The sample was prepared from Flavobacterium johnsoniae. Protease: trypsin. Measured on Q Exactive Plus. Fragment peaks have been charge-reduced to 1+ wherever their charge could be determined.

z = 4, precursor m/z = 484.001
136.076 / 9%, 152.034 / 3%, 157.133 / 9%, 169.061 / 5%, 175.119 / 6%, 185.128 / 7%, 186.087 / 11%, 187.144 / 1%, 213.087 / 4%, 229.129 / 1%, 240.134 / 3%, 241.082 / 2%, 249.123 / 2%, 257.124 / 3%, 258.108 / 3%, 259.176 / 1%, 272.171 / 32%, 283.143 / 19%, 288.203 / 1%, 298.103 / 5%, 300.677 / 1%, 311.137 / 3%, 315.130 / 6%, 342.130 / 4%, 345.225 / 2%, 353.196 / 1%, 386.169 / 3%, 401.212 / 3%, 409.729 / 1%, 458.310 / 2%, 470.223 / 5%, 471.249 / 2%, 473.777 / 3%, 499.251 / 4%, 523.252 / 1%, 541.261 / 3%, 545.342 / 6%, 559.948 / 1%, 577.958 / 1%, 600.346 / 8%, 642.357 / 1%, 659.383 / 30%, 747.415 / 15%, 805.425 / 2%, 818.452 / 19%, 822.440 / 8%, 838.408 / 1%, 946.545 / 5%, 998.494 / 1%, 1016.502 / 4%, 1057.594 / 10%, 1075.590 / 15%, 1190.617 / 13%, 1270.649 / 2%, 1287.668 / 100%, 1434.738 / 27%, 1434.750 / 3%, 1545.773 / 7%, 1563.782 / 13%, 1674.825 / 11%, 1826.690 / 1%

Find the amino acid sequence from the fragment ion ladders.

The precursor ion at m/z 484.001 carries charge 4+, so its neutral mass is 1931.975 Da.

From the C-terminus, the y series, with water plus one proton (19.018) as its origin:
y1 175.119: +156.101 = R
y2 272.171: +97.052 = P
y3 401.212: +129.041 = E
y5 600.346: +199.134 = maybe A + K; order not shown
y6 747.415: +147.069 = F
y7 818.452: +71.037 = A
y8 946.545: +128.093 = K
y9 1075.590: +129.045 = E
y10 1190.617: +115.027 = D
y11 1287.668: +97.051 = P
y12 1434.738: +147.070 = F
y13 1563.782: +129.044 = E
Remaining mass between the last y ion and MH+: 369.20 = an open gap

In the b series, reading runs from the N-terminus and begins at a proton (1.007):
b2 185.128: +184.121 = maybe A + L/I; order not shown
b? 499.251: +314.123 = maybe Q + W; order not shown

Across the two ladders, b 185.128 to the complement of y 1563.782: 185.08 = maybe A + N, or G + Q; order not shown

So far the sequence reads {184.121}{185.08}EFPDEKAF{199.134}EPR, with masses in place of the unread parts.

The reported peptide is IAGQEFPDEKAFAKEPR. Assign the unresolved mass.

184.121 = IA (calculated 184.121)
185.08 = GQ (calculated 185.080)
199.134 = AK (calculated 199.132)
Its calculated mass is 1931.974 Da, and the precursor gives 1931.975.

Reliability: firm
Peak identities:
* 1287.668 = y11
* 272.171 = y2
* 1434.738 = y12
* 818.452 = y7
* 747.415 = y6
* 1075.590 = y9
* 1563.782 = y13
* 1190.617 = y10
* 186.087 = int. GQ
* 1674.825 = y14-NH3
* 157.133 = a2
* 600.346 = y5
* 185.128 = b2
* 1545.773 = y13-H2O
* 175.119 = y1
* 315.130 = int. GQE
* 946.545 = y8
* 470.223 = int. PDEK
* 342.130 = int. PDE
* 213.087 = int. PD
* 499.251 = b5
* 386.169 = int. AGQE
* 401.212 = y3
* 258.108 = int. QE
* 257.124 = int. AGQ
* 541.261 = int. PDEKA
* 473.777 = y8^2
* 1270.649 = y11-NH3
* 409.729 = y7^2
* 300.677 = y5^2